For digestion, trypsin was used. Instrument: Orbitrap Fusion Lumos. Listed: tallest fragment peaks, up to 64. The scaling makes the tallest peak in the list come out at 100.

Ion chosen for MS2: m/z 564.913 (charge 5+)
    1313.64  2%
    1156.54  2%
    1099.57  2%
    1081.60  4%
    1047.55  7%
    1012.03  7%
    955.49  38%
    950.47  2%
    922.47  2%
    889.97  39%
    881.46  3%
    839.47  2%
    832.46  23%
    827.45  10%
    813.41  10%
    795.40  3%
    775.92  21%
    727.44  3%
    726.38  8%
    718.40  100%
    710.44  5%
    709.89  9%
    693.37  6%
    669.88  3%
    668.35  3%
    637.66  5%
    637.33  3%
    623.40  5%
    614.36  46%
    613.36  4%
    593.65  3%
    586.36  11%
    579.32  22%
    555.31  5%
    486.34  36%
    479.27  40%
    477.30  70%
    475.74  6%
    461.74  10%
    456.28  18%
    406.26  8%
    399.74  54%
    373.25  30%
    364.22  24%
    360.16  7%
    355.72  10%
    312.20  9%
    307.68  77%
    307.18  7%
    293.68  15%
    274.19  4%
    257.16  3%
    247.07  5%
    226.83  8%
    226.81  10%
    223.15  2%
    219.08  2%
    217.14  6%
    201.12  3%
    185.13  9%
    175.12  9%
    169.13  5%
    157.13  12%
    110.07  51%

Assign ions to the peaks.
718.40 [y12^2+]; 307.68 [b3^2+]; 477.30 [b2]; 399.74 [b5^2+]; 110.07 [immonium H]; 614.36 [b3]; 479.27 [y12^3+]; 889.97 [y15^2+]; 955.49 [y16^2+]; 486.34 [y4]; 373.25 [y3]; 364.22 [b4^2+]; 832.46 [y14^2+]; 579.32 [b8^2+]; 775.92 [y13^2+]; 456.28 [b6^2+]; 157.13 [int IA-CO]; 586.36 [a3]; 355.72 [y6^2+]; 185.13 [int IA]; 709.89 [y12-NH3^2+]; 175.12 [y1]; 312.20 [y5^2+]; 406.26 [b1]; 726.38 [int PTRLEE]; 1012.03 [y17^2+]; 1047.55 [y18^2+]; 360.16 [int LMD]; 693.37 [b10^2+]; 247.07 [int MD]; 637.66 [y16^3+ isotope]; 555.31 [y14^3+]; 623.40 [y5]; 1081.60 [y9]; 274.19 [y2]; 257.16 [y2-NH3]; 637.33 [y16^3+]; 669.88 [y11^2+]; 593.65 [y15^3+]; 727.44 [b4]; 881.46 [y15-NH3^2+]; 219.08 [int MD-CO]; 839.47 [y7]; 1099.57 [b17^2+]

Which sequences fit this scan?
(tmtpro)-TAHIALMDIDPTRLEESHIVVR
Est. probability: 99%